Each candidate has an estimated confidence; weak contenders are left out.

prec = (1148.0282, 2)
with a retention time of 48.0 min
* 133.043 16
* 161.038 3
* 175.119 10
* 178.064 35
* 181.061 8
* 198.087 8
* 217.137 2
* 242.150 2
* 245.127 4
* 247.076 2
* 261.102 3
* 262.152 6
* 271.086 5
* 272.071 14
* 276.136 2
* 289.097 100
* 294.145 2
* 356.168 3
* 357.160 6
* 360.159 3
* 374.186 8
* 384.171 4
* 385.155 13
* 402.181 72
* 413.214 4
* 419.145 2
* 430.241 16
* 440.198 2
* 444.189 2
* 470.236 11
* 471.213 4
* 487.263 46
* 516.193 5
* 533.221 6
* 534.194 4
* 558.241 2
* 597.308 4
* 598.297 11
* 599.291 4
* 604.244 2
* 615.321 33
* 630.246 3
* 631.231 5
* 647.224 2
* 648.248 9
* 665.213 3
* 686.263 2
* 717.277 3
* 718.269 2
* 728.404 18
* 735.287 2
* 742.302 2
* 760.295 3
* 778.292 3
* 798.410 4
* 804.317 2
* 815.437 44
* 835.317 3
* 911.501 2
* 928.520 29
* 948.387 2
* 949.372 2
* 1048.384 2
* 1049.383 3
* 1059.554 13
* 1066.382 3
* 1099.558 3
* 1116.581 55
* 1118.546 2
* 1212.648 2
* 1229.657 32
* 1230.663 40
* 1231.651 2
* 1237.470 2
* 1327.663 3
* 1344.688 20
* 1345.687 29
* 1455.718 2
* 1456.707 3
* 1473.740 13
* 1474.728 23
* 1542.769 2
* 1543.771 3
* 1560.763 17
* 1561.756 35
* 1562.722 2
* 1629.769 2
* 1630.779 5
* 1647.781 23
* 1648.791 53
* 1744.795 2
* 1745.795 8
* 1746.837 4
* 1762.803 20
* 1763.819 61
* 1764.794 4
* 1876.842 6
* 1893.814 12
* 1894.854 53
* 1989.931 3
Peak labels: 175.119 y1 | 262.152 y2 | 430.241 y4 | 487.263 y5 | 615.321 y6 | 728.404 y7 | 815.437 y8 | 928.520 y9 | 1059.554 y10 | 1116.581 y11 | 1229.657 y12 | 1344.688 y13 | 1473.740 y14 | 1560.763 y15 | 289.097 b2 | 402.181 b3 | 533.221 b4 | 648.248 b5 | 735.287 b6 | 1066.382 b9 | 245.127 y2-NH3 | 413.214 y4-NH3 | 470.236 y5-NH3 | 597.308 y6-H2O | 598.297 y6-NH3 | 798.410 y8-NH3 | 911.501 y9-NH3 | 1099.558 y11-NH3 | 1212.648 y12-NH3 | 1327.663 y13-NH3 | 1455.718 y14-H2O | 1456.707 y14-NH3 | 1542.769 y15-H2O | 1630.779 y16-NH3 | 1745.795 y17-NH3 | 1876.842 y18-NH3 | 1989.931 y19-NH3 | 271.086 b2-H2O | 272.071 b2-NH3 | 384.171 b3-H2O | 385.155 b3-NH3 | 516.193 b4-NH3 | 717.277 b6-H2O | 133.043 a1 | 261.102 a2 | 374.186 a3 | 242.150 internal-QL | 247.076 internal-MD | 360.159 internal-LMD | 1230.663 y12 iso1 | 1345.687 y13 iso1 | 1543.771 y15-H2O iso1
Candidate peptides: {"C(+57.02)QLMDSSEDLGMLSIQGPASR": "99%"}
Intensity explained: 64%
Cleavages seen: 18 of 20
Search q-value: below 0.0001
Protein: Sarcosine dehydrogenase, mitochondrial (Sardh, Q99LB7)
Species: Mus musculus
Neutral mass: 2294.042 Da
Order taken from the database: C1-Q2, P18-A19

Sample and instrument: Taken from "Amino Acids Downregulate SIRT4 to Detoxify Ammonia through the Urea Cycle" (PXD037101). Organism: Mus musculus. Recorded for this sample: material: liver; extract: carbamyl-lysine peptide immunoenrichment. Digestion enzyme: trypsin. Fragmentation was carried out by HCD, with Orbitrap Fusion Lumos as the instrument.